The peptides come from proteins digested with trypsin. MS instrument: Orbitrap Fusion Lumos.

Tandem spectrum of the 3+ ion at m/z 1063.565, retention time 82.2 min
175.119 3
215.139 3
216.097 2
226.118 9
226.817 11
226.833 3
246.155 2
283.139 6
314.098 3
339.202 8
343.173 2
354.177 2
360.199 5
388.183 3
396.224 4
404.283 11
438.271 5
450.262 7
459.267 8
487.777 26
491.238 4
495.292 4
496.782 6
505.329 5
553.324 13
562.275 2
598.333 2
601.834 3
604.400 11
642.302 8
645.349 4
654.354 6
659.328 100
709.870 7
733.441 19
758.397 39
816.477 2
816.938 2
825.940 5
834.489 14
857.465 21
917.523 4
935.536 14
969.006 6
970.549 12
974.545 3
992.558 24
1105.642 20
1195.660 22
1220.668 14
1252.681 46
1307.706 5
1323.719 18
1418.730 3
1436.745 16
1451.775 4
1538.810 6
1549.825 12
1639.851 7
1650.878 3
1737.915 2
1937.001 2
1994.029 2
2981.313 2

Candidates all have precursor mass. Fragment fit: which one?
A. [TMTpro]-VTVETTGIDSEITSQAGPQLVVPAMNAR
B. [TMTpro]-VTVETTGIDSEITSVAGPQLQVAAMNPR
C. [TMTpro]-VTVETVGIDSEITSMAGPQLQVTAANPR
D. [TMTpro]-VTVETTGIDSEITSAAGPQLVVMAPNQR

Best fit: A

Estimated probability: 0.99
Assignments:
ion	m/z
y6	659.328
y12	1252.681
y7	758.397
b7	992.558
y11	1195.660
y8	857.465
b8	1105.642
b4	733.441
y13	1323.719
b11	1436.745
b9	1220.668
b5	834.489
b6	935.536
y9	970.549
b12	1549.825
b3	604.400
b1	404.283
internal-PQ	226.118
internal-PQL	339.202
y6-NH3	642.302
y16	1639.851
y15	1538.810
internal-GPQ	283.139
b2	505.329
y3	360.199
internal-PQLV	438.271
b10	1307.706
y14	1451.775
b6-H2O	917.523
y4	491.238
internal-GPQL	396.224
b7-H2O	974.545
b11-H2O	1418.730
b13	1650.878
y1	175.119
internal-TSQA	388.183
internal-IT	215.139
y5	562.275
b17	1994.029
b5-H2O	816.477
b16	1937.001
y2	246.155
internal-QAGP	354.177
y11++	598.333
internal-SQ	216.097
b14	1737.915
y3-NH3	343.173